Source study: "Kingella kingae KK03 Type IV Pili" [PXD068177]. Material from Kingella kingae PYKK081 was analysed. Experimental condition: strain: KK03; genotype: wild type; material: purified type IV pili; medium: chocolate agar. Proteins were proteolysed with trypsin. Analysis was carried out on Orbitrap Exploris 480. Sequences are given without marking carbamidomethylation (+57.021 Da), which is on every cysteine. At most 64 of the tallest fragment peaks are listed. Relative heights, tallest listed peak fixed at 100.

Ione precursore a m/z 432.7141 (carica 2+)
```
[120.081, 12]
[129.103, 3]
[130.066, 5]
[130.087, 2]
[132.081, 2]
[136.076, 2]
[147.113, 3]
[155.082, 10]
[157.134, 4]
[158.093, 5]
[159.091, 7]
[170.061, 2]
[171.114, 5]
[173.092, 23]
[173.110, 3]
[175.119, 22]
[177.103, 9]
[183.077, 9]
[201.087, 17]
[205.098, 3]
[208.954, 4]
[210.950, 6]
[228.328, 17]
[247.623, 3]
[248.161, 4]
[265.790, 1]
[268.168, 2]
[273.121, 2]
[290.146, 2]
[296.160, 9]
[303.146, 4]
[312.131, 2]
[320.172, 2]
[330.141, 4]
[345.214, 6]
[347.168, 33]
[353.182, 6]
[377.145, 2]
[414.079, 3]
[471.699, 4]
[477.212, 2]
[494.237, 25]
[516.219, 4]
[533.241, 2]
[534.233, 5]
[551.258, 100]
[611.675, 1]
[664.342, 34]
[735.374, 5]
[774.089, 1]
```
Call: EALGFGDR (high)
Modifications: none | Calculated mass: 863.4137 Da | Error: -0.1 ppm | Matched intensity: 77% | Cleavages seen: 7 of 7 | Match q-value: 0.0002 | Protein match: Hybrid peroxiredoxin hyPrx5 (NCTC10529_00183, A0AAX2J1H6) | Organism: Kingella kingae | Precursor neutral mass: 863.414 Da
Labelled peaks: 120.081 (immonium F) | 158.093 (y1-NH3) | 171.114 (LG internal) | 173.092 (a2) | 175.119 (y1) | 177.103 (GF-CO internal) | 183.077 (b2-H2O) | 201.087 (b2) | 205.098 (GF internal) | 247.623 (y4^2+) | 273.121 (y2-NH3) | 290.146 (y2) | 296.160 (b3-H2O) | 330.141 (y3-NH3) | 347.168 (y3) | 353.182 (b4-H2O) | 377.145 (GFGD internal) | 477.212 (y4-NH3) | 494.237 (y4) | 533.241 (y5-H2O) | 534.233 (y5-NH3) | 551.258 (y5) | 664.342 (y6) | 735.374 (y7)